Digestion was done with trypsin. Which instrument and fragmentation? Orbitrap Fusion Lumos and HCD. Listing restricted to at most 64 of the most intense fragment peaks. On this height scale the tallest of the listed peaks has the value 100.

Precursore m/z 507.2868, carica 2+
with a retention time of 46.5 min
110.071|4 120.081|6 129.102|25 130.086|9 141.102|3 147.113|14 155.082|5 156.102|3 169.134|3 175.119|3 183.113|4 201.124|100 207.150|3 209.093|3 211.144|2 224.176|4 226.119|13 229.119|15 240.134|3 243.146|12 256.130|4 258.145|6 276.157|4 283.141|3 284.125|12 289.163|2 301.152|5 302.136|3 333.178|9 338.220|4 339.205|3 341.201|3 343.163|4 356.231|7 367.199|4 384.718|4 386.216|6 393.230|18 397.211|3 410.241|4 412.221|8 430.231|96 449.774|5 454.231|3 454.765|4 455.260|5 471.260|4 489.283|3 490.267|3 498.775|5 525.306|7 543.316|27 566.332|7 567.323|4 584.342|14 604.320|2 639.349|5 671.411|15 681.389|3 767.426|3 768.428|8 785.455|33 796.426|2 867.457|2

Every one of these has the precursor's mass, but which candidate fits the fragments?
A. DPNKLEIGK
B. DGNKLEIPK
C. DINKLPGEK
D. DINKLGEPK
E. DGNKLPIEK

Which one? C, DINKLPGEK. b and y ions matched in the spectrum: 3 for A, 3 for B, 16 for C, 12 for D and 4 for E.

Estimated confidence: high, 99%
Assignments:
  201.124 a2
  430.231 y4
  785.455 y7
  543.316 y5
  129.102 y1-18
  393.230 y7^2
  671.411 y6
  229.119 b2
  584.342 b5
  147.113 y1
  243.146 internal NK
  284.125 internal PGE
  333.178 y3
  130.086 y1-17
  412.221 y4-18
  768.428 y7-17
  566.332 b5-18
  356.231 internal INK
  525.306 y5-18
  258.145 y2-18
  498.775 parent-17^2
  449.774 y8^2
  155.082 internal PG
  343.163 b3
  384.718 y7-17^2
  276.157 y2
  471.260 b4
  454.231 b4-17
  397.211 internal LPGE
  681.389 b6
  341.201 b6^2
  211.144 internal LP
  867.457 b8